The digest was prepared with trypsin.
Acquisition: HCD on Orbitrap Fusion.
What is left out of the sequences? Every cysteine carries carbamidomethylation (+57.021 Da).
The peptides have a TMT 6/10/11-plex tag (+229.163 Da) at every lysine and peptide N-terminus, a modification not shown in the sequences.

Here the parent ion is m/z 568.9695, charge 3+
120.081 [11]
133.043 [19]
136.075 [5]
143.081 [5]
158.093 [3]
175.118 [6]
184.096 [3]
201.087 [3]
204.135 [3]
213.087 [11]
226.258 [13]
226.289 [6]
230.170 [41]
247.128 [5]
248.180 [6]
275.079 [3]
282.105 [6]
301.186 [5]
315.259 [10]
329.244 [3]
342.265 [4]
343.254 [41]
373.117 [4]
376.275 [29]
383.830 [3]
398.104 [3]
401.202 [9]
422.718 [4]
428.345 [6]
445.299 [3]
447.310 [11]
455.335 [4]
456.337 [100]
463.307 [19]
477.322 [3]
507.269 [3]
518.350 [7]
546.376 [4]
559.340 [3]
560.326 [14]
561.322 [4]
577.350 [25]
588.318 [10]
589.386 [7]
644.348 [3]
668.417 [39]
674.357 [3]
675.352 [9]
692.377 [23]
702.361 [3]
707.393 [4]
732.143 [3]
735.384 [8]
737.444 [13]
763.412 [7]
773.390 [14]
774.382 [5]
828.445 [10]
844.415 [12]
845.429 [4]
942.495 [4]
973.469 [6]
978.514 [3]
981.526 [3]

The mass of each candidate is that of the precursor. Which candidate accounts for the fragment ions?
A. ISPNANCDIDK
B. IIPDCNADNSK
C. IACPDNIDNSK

Choose B, IIPDCNADNSK. Match counts for b and y ions: 2 for A, 10 for B and 5 for C.

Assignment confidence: 0.99
Fragment assignments: 133.04 (imm C(cam)), 213.09 (internal PD), 230.17 (intact tag), 275.08 (internal CN), 315.26 (a1), 343.25 (b1), 373.12 (internal PDC), 376.28 (y1), 428.35 (a2), 445.30 (y2-H2O), 456.34 (b2), 463.31 (y2), 559.34 (y3-H2O), 560.33 (y3-NH3), 577.35 (y3), 668.42 (b4), 675.35 (y4-NH3), 692.38 (y4), 763.41 (y5), 828.45 (b5), 942.50 (b6)